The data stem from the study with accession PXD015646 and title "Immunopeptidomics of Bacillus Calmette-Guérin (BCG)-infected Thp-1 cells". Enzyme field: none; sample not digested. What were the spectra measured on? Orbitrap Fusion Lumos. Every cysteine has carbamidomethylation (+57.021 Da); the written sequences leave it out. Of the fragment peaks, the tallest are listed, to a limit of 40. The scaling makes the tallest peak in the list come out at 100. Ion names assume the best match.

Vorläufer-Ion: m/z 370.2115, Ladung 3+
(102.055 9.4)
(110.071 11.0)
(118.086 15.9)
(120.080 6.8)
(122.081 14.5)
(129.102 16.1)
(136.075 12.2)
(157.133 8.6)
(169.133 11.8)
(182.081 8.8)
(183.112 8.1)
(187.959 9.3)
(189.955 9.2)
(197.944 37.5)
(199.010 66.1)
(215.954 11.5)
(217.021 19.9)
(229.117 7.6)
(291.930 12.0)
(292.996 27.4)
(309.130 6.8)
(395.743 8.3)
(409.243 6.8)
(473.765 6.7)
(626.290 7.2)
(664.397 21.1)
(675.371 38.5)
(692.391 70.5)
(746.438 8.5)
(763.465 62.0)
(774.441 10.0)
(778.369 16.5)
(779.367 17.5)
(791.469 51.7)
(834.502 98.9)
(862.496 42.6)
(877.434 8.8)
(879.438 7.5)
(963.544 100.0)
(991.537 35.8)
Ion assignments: y1 +V at 118.086, b5 at 692.391, b7 +VA at 862.496, b8 +E at 991.537, y2-H2O at 229.117, b5-NH3 at 675.371, a5 at 664.397, a7 at 834.502, a8 at 963.544, immonium E at 102.055, immonium H at 110.071
Top hit: RLREHVAEV
How sure: 95%
Modified residues: none | Chemical formula: C47H81N17O14 | Precursor mass error: -2.0 ppm | Explained intensity: 48% | Backbone bonds with an ion: 3 of 8 | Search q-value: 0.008 | Source protein: Glyoxalase (A5760_12850, A0A1A0VH12) | Residues: 84-92 | Residues whose order the peaks leave open: R1-H5, V6-A7